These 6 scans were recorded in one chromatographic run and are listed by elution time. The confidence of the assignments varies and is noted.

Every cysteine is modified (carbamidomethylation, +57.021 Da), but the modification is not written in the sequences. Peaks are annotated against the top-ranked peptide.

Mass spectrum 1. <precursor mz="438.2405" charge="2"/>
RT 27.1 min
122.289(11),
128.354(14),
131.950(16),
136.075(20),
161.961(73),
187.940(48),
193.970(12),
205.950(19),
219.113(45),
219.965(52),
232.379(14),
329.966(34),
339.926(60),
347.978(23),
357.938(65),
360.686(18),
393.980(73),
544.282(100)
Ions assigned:
ion	m/z
y5	544.282
b2	219.113
Possible sequences:
  AFLPQSGR	0.55
  none of these	0.45

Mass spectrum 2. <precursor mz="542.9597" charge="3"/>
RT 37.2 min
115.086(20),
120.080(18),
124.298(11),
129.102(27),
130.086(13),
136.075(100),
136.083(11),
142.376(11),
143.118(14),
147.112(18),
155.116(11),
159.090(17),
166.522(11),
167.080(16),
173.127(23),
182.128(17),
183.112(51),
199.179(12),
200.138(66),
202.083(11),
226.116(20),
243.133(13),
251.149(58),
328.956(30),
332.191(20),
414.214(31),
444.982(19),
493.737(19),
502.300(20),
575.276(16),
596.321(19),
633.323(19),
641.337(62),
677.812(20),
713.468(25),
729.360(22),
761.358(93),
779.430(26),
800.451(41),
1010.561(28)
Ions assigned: nothing assigned
Possible sequences: no reliable match
Seems to contain ions of: IHYLNPQWNENAK (3+, m/z 542.94): y1 147.112, b2 251.149, y3 332.191, b3 414.214, y5 575.276, b5 641.337, y6 761.358

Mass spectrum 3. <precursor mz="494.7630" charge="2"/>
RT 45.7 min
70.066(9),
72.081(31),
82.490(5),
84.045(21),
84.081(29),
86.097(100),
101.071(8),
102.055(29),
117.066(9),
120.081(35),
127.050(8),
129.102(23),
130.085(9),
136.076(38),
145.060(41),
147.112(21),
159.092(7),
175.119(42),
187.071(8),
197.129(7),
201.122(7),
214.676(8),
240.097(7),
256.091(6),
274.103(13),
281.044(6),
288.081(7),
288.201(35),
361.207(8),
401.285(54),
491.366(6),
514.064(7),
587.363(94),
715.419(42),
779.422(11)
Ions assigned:
ion	m/z
y1	175.119
y2	288.201
y3	401.285
y4	587.363
y5	715.419
b2	145.060
b3	274.103
b2-H2O	127.050
b3-H2O	256.091
a2	117.066
internal-GE	187.071
imm(E-H2O)	84.045
imm(L/I)	86.097
imm(Q)	101.071
imm(E)	102.055
imm(W)	159.092
Possible sequences:
  SGEQWLIR	0.95
Modified residues: none

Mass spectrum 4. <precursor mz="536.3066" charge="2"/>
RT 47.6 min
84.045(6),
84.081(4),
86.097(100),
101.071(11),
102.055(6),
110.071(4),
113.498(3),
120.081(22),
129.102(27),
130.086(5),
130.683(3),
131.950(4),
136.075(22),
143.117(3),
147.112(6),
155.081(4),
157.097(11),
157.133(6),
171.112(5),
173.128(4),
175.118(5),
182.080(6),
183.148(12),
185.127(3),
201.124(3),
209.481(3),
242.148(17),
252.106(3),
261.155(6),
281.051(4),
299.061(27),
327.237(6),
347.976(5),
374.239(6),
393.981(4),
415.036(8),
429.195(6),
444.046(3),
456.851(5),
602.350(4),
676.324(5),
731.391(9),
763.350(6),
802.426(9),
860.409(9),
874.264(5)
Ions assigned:
ion	m/z
y1	147.112
y2	261.155
y3	374.239
y5	602.350
y6	731.391
y7	802.426
b2	157.097
y1-NH3	130.086
a2	129.102
internal-LA-CO	157.133
internal-LA	185.127
internal-LAED	429.195
imm(E-H2O)	84.045
imm(K-NH3)	84.081
imm(L/I)	86.097
imm(E)	102.055
Possible sequences:
  GVLAEDIINK	0.95
Modified residues: none

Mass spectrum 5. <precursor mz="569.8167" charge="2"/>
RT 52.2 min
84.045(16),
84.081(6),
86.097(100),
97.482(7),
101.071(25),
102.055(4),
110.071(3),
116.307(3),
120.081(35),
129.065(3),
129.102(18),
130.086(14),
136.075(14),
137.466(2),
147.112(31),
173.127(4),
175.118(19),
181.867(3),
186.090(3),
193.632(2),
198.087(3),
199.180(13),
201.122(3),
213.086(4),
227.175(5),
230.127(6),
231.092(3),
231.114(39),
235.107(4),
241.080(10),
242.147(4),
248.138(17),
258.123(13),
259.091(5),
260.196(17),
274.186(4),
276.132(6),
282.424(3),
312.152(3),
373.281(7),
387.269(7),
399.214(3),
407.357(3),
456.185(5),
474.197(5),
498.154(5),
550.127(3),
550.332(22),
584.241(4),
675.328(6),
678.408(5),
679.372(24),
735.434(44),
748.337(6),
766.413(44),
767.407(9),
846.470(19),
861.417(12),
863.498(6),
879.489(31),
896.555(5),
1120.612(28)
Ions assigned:
ion	m/z
y1	147.112
y2	260.196
y3	373.281
y6	678.408
y7	735.434
y8	863.498
b2	276.132
y1-H2O	129.102
y1-NH3	130.086
y8-NH3	846.470
b2-H2O	258.123
b7-H2O	748.337
b8-H2O	861.417
a1	101.071
a2	248.138
internal-LI-CO	199.180
internal-LI	227.175
imm(Q-NH3)	84.045
imm(K-NH3)	84.081
imm(L/I)	86.097
imm(F)	120.081
Possible sequences:
  QFQGGTFLIK	0.95
Modified residues: none
Likely co-fragmented peptide: EELSEYLVR (2+, m/z 569.29): y1 175.118, b2 259.091, y2 274.186, y3 387.269, y4 550.332, y5 679.372, y7 879.489

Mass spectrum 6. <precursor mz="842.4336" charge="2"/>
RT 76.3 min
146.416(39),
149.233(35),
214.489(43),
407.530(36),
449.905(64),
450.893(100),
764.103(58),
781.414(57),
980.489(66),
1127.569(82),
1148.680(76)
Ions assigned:
ion	m/z
y6	781.414
y8	980.489
y9	1127.569
Possible sequences:
  SLQDLFAQETYLQK	0.60
  none of these	0.40

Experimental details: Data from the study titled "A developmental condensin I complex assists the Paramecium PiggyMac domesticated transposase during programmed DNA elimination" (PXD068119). Sampled organism(s): Paramecium tetraurelia. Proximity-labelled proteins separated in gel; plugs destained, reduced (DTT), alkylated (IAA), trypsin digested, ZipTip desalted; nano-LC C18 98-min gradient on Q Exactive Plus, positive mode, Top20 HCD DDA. For digestion, trypsin was used.